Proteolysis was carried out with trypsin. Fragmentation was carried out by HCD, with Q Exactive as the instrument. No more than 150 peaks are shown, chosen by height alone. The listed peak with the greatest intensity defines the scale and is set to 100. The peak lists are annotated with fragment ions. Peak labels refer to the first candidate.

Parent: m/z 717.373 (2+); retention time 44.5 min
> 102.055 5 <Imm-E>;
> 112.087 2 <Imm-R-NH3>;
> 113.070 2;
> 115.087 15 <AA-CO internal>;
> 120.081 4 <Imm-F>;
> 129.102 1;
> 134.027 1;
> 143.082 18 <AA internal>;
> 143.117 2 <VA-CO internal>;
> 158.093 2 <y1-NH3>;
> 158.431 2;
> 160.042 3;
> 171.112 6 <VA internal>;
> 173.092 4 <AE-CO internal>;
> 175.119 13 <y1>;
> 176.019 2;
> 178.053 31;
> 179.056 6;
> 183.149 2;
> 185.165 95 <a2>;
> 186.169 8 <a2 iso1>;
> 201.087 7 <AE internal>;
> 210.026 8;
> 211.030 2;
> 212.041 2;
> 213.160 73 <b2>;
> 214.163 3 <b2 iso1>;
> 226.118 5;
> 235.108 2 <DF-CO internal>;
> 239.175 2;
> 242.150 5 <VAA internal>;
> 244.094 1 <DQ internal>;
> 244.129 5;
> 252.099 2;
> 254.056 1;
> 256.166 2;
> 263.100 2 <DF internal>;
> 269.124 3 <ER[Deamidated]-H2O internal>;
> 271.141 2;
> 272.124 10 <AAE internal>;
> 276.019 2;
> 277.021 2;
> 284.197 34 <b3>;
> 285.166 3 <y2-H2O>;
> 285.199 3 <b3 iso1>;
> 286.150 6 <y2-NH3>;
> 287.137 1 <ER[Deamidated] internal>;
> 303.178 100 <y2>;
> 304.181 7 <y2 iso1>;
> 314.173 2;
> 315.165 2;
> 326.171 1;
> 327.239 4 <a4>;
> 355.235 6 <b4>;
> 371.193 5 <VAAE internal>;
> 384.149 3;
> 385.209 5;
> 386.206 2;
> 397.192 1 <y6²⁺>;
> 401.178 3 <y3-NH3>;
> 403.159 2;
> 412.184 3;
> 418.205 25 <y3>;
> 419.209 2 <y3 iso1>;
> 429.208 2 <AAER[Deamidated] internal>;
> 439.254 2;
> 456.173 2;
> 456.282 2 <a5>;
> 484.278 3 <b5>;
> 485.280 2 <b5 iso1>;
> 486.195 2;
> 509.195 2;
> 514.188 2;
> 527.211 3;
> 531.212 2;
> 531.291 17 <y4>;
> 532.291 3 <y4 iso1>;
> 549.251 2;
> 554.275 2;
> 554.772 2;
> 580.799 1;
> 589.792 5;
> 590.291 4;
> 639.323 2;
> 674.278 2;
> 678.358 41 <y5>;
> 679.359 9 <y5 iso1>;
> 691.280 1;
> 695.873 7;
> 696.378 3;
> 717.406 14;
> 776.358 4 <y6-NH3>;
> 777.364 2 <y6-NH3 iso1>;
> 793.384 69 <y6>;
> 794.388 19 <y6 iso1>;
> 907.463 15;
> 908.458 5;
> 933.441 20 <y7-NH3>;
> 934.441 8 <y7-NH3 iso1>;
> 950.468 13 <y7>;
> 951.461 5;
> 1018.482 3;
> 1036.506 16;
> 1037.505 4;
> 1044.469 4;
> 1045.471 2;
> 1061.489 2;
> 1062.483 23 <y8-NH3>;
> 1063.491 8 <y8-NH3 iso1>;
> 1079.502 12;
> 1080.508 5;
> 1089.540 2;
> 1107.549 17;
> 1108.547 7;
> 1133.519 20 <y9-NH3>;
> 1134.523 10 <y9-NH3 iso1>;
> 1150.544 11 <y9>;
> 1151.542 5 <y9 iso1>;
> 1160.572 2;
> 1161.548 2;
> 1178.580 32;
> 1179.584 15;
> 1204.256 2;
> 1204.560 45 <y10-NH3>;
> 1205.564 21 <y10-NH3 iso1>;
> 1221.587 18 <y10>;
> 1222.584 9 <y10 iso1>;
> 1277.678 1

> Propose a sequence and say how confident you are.
LVAAER[Deamidated]DFIDQR
Posterior probability: 90%
Could also be: none found